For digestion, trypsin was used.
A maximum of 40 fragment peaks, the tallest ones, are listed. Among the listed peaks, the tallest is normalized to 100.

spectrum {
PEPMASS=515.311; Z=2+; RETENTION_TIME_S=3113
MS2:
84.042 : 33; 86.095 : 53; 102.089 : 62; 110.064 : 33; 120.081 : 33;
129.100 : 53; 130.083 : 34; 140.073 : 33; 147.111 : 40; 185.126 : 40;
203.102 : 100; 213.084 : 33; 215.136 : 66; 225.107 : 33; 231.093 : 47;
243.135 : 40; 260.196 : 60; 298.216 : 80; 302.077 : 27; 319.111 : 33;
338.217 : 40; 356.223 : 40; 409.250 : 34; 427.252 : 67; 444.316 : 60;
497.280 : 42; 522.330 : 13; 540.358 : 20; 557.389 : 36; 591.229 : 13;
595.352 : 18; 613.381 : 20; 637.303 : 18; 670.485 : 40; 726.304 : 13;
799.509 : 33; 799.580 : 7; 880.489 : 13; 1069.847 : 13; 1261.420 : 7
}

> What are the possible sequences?
TEEILALLK
Match confidence: near certain

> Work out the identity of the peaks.
84.042  immonium E-H2O
86.095  immonium L/I
129.100  y1-H2O
130.083  y1-NH3
147.111  y1
203.102  a2
213.084  b2-H2O
231.093  b2
260.196  y2
427.252  int EILA
444.316  y4
540.358  y5-NH3
557.389  y5
670.485  y6
799.509  y7

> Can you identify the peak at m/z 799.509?
m/z 799.509 = y7; the last 7 residues (EILALLK), charge 1+.